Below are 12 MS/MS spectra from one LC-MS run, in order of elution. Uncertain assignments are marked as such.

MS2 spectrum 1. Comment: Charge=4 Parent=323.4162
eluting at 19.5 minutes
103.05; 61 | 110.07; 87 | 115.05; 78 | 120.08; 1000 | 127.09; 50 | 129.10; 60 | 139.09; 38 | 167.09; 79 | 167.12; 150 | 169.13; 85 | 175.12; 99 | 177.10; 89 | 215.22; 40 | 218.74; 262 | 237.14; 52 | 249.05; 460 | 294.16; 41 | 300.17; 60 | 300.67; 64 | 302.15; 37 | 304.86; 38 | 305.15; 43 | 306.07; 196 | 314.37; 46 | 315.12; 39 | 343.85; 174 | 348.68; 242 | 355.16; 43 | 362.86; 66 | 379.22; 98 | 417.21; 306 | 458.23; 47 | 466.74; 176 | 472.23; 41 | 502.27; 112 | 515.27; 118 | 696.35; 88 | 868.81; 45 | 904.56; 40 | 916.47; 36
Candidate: FGGPVHH[+57.0215]QAQR
Est. probability: 0.90
Other contenders: none close
PTMs: carbamidomethylation on H7; Molecular formula: C56H83N21O15; Neutral mass: 1289.636 Da
Ions assigned:
- y1, 175.12
- y4, 502.27
- y5, 696.35
- y5(2+), 348.68
- y6(2+), 417.21
- y7(2+), 466.74
- y8(2+), 515.27
- y8(3+), 343.85
- y9(3+), 362.86
- a2, 177.10
- int GG, 115.05
- int VH, 237.14
- immonium H, 110.07
- immonium F, 120.08

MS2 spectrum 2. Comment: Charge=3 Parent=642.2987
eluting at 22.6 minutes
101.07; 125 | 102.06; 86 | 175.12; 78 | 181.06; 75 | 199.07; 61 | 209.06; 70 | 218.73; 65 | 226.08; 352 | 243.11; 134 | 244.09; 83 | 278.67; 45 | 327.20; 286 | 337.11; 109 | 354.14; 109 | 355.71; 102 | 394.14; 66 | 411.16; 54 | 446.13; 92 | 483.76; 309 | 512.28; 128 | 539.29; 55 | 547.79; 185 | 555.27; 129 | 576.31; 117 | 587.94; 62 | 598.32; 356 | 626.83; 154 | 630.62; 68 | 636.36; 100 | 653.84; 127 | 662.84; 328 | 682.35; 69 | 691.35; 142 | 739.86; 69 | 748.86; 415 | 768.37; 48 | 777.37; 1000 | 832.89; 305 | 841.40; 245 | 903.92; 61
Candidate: ENQGDE[+57.0215]TQGQQPPQRR
Est. probability: 0.40
Other contenders: ENQGD[+57.0215]ETQGQQPPQRR 0.30
Neutral mass: 1923.874 Da
Ions assigned (best match):
- y1, 175.12
- y4(2+), 278.67
- y5(2+), 327.20
- y8(2+), 483.76
- y9(2+), 547.79
- y10(2+), 598.32
- y11(2+), 691.35
- y12(2+), 748.86
- y13(2+), 777.37
- y14(2+), 841.40
- b2, 244.09
- y5-NH3, 636.36
- y9-NH3(2+), 539.29
- y11-H2O(2+), 682.35
- y12-H2O(2+), 739.86
- y13-H2O(2+), 768.37
- y14-NH3(2+), 832.89
- b2-H2O, 226.08
- b3-H2O, 354.14
- b4-H2O, 411.16
- a1, 102.06
- int NQ, 243.11
- immonium Q, 101.07

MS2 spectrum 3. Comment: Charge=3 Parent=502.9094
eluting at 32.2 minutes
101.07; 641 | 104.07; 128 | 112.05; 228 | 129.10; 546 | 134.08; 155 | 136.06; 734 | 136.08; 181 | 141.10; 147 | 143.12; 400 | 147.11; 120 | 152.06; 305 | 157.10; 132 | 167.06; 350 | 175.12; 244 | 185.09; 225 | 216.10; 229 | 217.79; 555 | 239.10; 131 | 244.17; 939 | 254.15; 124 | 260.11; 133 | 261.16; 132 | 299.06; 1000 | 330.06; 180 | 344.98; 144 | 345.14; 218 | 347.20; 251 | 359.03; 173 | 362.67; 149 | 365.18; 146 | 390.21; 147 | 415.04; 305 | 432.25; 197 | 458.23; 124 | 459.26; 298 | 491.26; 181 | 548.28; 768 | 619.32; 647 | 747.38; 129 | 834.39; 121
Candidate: [+57.0215]-ATDLGGTSQAGTSQR
Est. probability: 0.55
Other contenders: ATD[+57.0215]LGGTSQAGTSQR 0.15
Neutral mass: 1505.706 Da
Ions assigned (best match):
- y1, 175.12
- y3, 390.21
- y4, 491.26
- y5, 548.28
- y6, 619.32
- y7, 747.38
- b3, 345.14
- b4, 458.23
- y7-H2O(2+), 365.18
- a1, 101.07
- int GGT, 216.10

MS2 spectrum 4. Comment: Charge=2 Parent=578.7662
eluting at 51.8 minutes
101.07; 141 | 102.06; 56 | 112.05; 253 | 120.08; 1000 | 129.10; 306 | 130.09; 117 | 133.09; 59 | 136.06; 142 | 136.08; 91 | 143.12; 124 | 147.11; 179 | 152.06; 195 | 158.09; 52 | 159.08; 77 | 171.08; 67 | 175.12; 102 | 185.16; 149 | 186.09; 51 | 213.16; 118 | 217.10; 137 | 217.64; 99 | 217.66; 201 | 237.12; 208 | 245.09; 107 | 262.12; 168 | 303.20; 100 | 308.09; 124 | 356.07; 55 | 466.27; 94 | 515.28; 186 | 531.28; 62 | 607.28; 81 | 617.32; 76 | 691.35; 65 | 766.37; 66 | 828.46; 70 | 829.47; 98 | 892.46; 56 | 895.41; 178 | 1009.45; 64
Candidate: FNEE[+57.0215]NYGVK
Est. probability: 0.70
Other contenders: none close
Neutral mass: 1155.518 Da
Ions assigned:
- y1, 147.11
- y3, 303.20
- y4, 466.27
- y6, 766.37
- y7, 895.41
- y8, 1009.45
- b2, 262.12
- y1-H2O, 129.10
- y1-NH3, 130.09
- b2-NH3, 245.09
- immonium E, 102.06
- immonium F, 120.08
- immonium Y, 136.08

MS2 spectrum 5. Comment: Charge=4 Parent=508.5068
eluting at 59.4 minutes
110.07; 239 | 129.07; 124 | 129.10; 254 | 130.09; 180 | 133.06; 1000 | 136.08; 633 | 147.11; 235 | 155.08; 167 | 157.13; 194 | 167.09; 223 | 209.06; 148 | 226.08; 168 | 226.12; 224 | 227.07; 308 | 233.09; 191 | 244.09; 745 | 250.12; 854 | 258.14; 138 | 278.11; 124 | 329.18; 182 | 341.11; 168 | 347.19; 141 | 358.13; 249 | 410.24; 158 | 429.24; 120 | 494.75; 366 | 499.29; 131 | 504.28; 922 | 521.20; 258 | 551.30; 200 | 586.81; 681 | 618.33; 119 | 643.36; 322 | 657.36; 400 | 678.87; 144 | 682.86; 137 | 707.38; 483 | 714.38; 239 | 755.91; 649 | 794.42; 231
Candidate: DQNYPGAIAIH[+57.0215]HPNVAEK
Est. probability: 0.70
Other contenders: none close
Neutral mass: 2029.998 Da
Ions assigned:
- y1, 147.11
- y3, 347.19
- y6, 657.36
- y6(2+), 329.18
- y7, 794.42
- y8(2+), 494.75
- y9(2+), 551.30
- y10(2+), 586.81
- y11(2+), 643.36
- y11(3+), 429.24
- y12(2+), 678.87
- y13(2+), 707.38
- y14(2+), 755.91
- y14(3+), 504.28
- b2, 244.09
- b3, 358.13
- b4, 521.20
- y1-H2O, 129.10
- y1-NH3, 130.09
- y2-H2O, 258.14
- b2-H2O, 226.08
- b2-NH3, 227.07
- b3-NH3, 341.11
- int GA, 129.07
- int PG, 155.08
- int PGA, 226.12
- int NY-CO, 250.12
- int NY, 278.11
- int PGAIA, 410.24
- immonium H, 110.07
- immonium Y, 136.08

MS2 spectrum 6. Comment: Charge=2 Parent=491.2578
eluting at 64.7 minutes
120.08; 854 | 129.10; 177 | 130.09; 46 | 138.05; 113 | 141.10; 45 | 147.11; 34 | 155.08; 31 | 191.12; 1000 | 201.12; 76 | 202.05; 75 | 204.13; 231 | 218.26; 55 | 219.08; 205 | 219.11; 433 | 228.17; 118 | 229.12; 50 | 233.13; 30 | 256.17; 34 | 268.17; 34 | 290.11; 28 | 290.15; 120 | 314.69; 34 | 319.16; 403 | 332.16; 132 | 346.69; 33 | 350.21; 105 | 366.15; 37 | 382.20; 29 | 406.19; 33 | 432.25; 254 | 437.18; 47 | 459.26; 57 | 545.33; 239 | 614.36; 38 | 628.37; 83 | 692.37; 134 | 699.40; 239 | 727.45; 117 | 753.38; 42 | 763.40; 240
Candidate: AFAM[+15.9949]IID[+57.0215]K
Est. probability: 0.75
Other contenders: none close
Neutral mass: 980.501 Da
Ions assigned:
- y1, 147.11
- y2, 319.16
- y3, 432.25
- y4, 545.33
- y5, 692.37
- y5(2+), 346.69
- y6, 763.40
- y6(2+), 382.20
- b2, 219.11
- b3, 290.15
- b4, 437.18
- y1-H2O, 129.10
- y1-NH3, 130.09
- y5-CH4SO, 628.37
- y5-CH4SO(2+), 314.69
- y6-CH4SO, 699.40
- y6-CH4SO(2+), 350.21
- a2, 191.12
- int AM[+15.9949], 219.08
- int AM[+15.9949]I, 332.16
- int FAM[+15.9949], 366.15
- immonium F, 120.08

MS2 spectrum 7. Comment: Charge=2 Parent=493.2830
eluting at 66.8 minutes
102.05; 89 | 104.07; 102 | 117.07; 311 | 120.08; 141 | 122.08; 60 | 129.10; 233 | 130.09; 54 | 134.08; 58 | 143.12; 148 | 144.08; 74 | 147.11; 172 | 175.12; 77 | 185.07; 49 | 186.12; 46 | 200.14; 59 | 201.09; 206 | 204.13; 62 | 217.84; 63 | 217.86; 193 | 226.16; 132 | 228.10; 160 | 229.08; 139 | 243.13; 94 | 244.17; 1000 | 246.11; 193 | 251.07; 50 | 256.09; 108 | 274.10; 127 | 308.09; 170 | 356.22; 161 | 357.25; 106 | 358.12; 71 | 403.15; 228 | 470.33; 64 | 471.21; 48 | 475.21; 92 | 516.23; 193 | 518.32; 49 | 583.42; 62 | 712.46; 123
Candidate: [+57.0215]-SEEILIPK
Est. probability: 0.65
Other contenders: SE[+57.0215]EILIPK 0.10
Neutral mass: 984.551 Da
Ions assigned (best match):
- y1, 147.11
- y2, 244.17
- y3, 357.25
- y4, 470.33
- y5, 583.42
- y6, 712.46
- b2, 274.10
- b3, 403.15
- b4, 516.23
- y1-H2O, 129.10
- y1-NH3, 130.09
- y2-H2O, 226.16
- b2-H2O, 256.09
- a1, 117.07
- a2, 246.11
- int EI, 243.13
- int EIL, 356.22
- immonium E, 102.05

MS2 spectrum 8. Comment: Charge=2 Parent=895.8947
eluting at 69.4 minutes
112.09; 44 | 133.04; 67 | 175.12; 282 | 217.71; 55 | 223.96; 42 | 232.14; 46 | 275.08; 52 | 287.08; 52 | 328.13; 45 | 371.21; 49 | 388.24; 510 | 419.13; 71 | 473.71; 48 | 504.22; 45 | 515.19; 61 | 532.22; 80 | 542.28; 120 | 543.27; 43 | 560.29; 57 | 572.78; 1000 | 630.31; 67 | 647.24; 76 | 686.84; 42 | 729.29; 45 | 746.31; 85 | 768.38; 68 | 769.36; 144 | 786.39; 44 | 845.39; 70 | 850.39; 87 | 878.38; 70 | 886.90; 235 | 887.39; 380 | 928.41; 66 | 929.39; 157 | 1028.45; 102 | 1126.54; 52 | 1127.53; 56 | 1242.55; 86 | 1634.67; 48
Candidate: GSC[+57.0215]NIDVVC[+57.0215]PEGDGRR
Est. probability: 0.99
Other contenders: none close
PTMs: carbamidomethylation on C3 and carbamidomethylation on C9; Molecular formula: C69H115N25O27S2; Neutral mass: 1789.775 Da
Ions assigned:
- y1, 175.12
- y3, 388.24
- y5, 560.29
- y7, 786.39
- y8(2+), 473.71
- y10(2+), 572.78
- y12(2+), 686.84
- b4, 419.13
- b5, 532.22
- b6, 647.24
- b7, 746.31
- b8, 845.39
- y3-NH3, 371.21
- y5-H2O, 542.28
- y7-H2O, 768.38
- y7-NH3, 769.36
- y8-H2O, 928.41
- y8-NH3, 929.39
- y9-NH3, 1028.45
- y10-H2O, 1126.54
- y10-NH3, 1127.53
- y11-NH3, 1242.55
- b3-H2O, 287.08
- b5-NH3, 515.19
- b7-NH3, 729.29
- a5, 504.22
- precursor-H2O(2+), 886.90
- precursor-NH3(2+), 887.39
- int C[+57.0215]N, 275.08
- immonium R-NH3, 112.09
- immonium C(cam), 133.04

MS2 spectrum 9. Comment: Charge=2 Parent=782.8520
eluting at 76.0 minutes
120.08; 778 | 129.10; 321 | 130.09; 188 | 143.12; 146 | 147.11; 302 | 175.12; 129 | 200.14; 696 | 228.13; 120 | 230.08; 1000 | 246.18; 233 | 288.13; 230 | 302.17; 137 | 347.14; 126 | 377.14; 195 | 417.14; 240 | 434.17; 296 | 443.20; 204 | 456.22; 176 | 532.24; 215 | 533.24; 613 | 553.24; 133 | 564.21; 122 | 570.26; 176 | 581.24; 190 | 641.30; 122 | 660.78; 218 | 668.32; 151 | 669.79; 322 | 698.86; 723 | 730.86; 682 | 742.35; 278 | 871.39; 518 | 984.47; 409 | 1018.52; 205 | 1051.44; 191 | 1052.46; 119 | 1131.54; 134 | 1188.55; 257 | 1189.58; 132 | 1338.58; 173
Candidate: DNFGFIETANH[+57.0215]DK
Est. probability: 0.60
Other contenders: DNFGFIETANHD[+57.0215]K 0.15
Neutral mass: 1563.689 Da
Ions assigned (best match):
- y1, 147.11
- y3, 456.22
- y4, 570.26
- y5, 641.30
- y6, 742.35
- y7, 871.39
- y8, 984.47
- y9, 1131.54
- y10, 1188.55
- y11(2+), 668.32
- b2, 230.08
- b3, 377.14
- b4, 434.17
- b5, 581.24
- y1-H2O, 129.10
- y1-NH3, 130.09
- y4-NH3, 553.24
- b4-NH3, 417.14
- b5-NH3, 564.21
- immonium F, 120.08

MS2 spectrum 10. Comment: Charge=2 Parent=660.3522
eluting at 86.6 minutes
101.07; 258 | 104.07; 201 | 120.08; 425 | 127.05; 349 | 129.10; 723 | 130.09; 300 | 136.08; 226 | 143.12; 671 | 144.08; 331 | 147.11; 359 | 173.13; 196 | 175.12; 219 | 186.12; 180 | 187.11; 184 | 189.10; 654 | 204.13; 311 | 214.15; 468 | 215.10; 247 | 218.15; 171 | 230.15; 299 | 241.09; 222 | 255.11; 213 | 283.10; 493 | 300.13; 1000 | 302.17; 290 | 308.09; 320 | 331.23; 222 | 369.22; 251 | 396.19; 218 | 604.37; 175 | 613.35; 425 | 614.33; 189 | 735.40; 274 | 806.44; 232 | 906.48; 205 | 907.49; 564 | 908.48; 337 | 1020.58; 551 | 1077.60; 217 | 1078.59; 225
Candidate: [+57.0215]-NQLTAMSSVLAK
Est. probability: 0.45
Other contenders: none close
Neutral mass: 1318.690 Da
Ions assigned:
- y1, 147.11
- y2, 218.15
- y3, 331.23
- y6, 604.37
- y7, 735.40
- y8, 806.44
- y9, 907.49
- y10, 1020.58
- b2, 300.13
- y1-H2O, 129.10
- y1-NH3, 130.09
- b2-NH3, 283.10
- b3-NH3, 396.19
- a1, 144.08
- immonium Q, 101.07

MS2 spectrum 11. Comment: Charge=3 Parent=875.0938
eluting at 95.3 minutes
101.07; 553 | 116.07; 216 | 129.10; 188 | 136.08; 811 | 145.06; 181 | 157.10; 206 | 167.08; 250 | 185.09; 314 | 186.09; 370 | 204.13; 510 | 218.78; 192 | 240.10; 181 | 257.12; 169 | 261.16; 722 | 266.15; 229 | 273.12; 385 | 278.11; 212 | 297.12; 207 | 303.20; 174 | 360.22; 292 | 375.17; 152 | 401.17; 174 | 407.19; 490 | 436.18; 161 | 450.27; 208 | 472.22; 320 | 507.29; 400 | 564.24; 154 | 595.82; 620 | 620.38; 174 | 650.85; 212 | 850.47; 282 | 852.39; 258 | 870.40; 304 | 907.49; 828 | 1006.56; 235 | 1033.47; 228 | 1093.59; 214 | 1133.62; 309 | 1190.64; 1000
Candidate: no reliable match
Neutral mass: 2622.260 Da

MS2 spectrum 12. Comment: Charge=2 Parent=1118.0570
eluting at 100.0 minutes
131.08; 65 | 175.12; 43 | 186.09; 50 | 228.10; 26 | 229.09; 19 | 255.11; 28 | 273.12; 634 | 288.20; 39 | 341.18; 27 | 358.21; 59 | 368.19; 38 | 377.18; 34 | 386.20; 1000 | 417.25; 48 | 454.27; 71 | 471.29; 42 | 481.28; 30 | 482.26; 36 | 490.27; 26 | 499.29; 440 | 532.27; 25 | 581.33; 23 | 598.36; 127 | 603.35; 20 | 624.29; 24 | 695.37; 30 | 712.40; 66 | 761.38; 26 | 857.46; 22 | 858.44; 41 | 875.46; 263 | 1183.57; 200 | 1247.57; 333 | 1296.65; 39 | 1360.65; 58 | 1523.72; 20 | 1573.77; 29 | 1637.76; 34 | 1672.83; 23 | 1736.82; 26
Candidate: [+57.0215]-TNLIVNYLPQNM[+15.9949]TQDELR
Est. probability: 0.65
Other contenders: none close
Neutral mass: 2234.099 Da
Ions assigned:
- y1, 175.12
- y2, 288.20
- y3, 417.25
- y4, 532.27
- y6, 761.38
- y10, 1247.57
- y10(2+), 624.29
- y11, 1360.65
- y12, 1523.72
- y13, 1637.76
- y14, 1736.82
- b2, 273.12
- b3, 386.20
- b4, 499.29
- b5, 598.36
- b6, 712.40
- b7, 875.46
- y10-CH4SO, 1183.57
- y11-CH4SO, 1296.65
- y13-CH4SO, 1573.77
- y14-CH4SO, 1672.83
- b2-H2O, 255.11
- b3-H2O, 368.19
- b4-H2O, 481.28
- b4-NH3, 482.26
- b5-NH3, 581.33
- b6-NH3, 695.37
- b7-H2O, 857.46
- b7-NH3, 858.44
- a1, 131.08
- a3, 358.21
- a4, 471.29
- int VNY, 377.18
- int IVNY, 490.27

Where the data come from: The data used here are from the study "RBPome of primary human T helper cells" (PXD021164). Organism of origin: Homo sapiens. The study maps RNA-binding proteins (the RBPome) of primary T helper cells by UV crosslinking followed by oligo-dT RNA interactome capture and orthogonal organic phase separation. This human RNA interactome capture subset compares UV-crosslinked with non-crosslinked CD4+ T cell blasts cultured under TH0 conditions from separate donors, plus one induced regulatory T cell sample. Sample details: material: CD4+ T helper cells (TH0 culture); treatment: UV crosslinking; extract: oligo-dT RNA interactome capture eluate, RNase treated. Protease: trypsin. The peptide ions were fragmented by HCD; the mass spectrometer was Q Exactive HF.